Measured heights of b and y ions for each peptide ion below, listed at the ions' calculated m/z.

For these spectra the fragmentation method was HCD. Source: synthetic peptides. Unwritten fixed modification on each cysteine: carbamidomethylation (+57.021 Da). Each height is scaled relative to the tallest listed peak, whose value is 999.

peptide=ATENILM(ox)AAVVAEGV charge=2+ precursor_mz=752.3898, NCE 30
	ion 118.0863: 370 y1
	ion 173.0921: 310 b2
	ion 175.1077: 849 y2
	ion 304.1503: 410 y3
	ion 375.1874: 300 y4
	ion 416.1776: 200 b4
	ion 474.2558: 280 y5
	ion 529.2617: 340 b5
	ion 573.3243: 170 y6
	ion 642.3457: 200 b6
	ion 789.3811: 240 b7
	ion 860.4182: 310 b8
	ion 931.4553: 999 b9
	ion 1030.5238: 889 b10
	ion 1129.5922: 150 b11

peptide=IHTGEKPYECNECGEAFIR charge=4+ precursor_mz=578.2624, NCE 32
	ion 175.1190: 250 y1
	ion 218.1394: 30 y3++
	ion 251.1503: 579 b2
	ion 253.6579: 30 y4++
	ion 288.2030: 220 y2
	ion 333.6821: 20 b6++
	ion 352.1979: 120 b3
	ion 382.2085: 10 b7++
	ion 426.7053: 60 y7++
	ion 435.2714: 480 y3
	ion 463.7402: 50 b8++
	ion 486.8821: 30 b12+++
	ion 506.3085: 999 y4
	ion 528.2615: 140 b9++
	ion 538.2620: 100 b5
	ion 608.2768: 130 b10++
	ion 635.3511: 310 y5
	ion 665.2982: 200 b11++
	ion 692.3726: 939 y6
	ion 729.8195: 160 b12++
	ion 809.8348: 30 b13++
	ion 838.3456: 30 b14++
	ion 852.4033: 310 y7
	ion 902.8669: 10 b15++
	ion 926.4730: 20 b8
	ion 981.4459: 10 y8
	ion 1055.5156: 30 b9

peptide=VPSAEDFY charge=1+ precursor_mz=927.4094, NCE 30
	ion 197.1284: 450 b2
	ion 284.1605: 370 b3
	ion 329.1496: 200 y2
	ion 355.1976: 370 b4
	ion 484.2402: 430 b5
	ion 573.2191: 100 y4
	ion 599.2672: 999 b6
	ion 746.3356: 310 b7
	ion 828.3410: 589 y7

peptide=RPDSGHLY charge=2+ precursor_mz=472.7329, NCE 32
	ion 182.0812: 110 y1
	ion 254.1611: 40 b2
	ion 295.1652: 140 y2
	ion 325.6539: 789 b6++
	ion 369.1881: 90 b3
	ion 382.1959: 110 b7++
	ion 432.2242: 10 y3
	ion 456.2201: 30 b4
	ion 513.2416: 529 b5
	ion 576.2776: 20 y5
	ion 650.3005: 999 b6
	ion 763.3846: 30 b7
	ion 788.3574: 20 y7

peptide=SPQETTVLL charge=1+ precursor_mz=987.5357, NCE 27
	ion 185.0921: 85 b2
	ion 245.1860: 42 y2
	ion 313.1506: 191 b3
	ion 442.1932: 893 b4
	ion 543.2409: 723 b5
	ion 644.2886: 595 b6
	ion 743.3570: 999 b7
	ion 856.4411: 617 b8
	ion 900.5037: 42 y8

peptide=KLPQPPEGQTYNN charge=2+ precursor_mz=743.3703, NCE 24
	ion 133.0608: 64 y1
	ion 242.1863: 215 b2
	ion 247.1037: 408 y2
	ion 339.2391: 11 b3
	ion 410.1670: 118 y3
	ion 467.2976: 999 b4
	ion 511.2147: 75 y4
	ion 538.7904: 107 b10++
	ion 564.3504: 43 b5
	ion 620.3220: 118 b11++
	ion 639.2733: 11 y5
	ion 661.4032: 11 b6
	ion 677.3435: 290 b12++
	ion 696.2947: 32 y6
	ion 790.4457: 97 b7
	ion 847.4672: 32 b8
	ion 922.3901: 64 y8
	ion 975.5258: 172 b9
	ion 1019.4429: 956 y9
	ion 1076.5735: 204 b10
	ion 1239.6368: 290 b11
	ion 1244.5542: 193 y11
	ion 1353.6797: 21 b12

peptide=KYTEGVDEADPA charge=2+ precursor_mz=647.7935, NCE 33
	ion 187.1077: 999 y2
	ion 292.1656: 20 b2
	ion 302.1347: 60 y3
	ion 393.2133: 20 b3
	ion 502.2144: 10 y5
	ion 522.2559: 30 b4
	ion 579.2773: 10 b5
	ion 678.3457: 60 b6
	ion 793.3727: 50 b7
	ion 922.4153: 30 b8
	ion 993.4524: 30 b9
	ion 1108.4794: 180 b10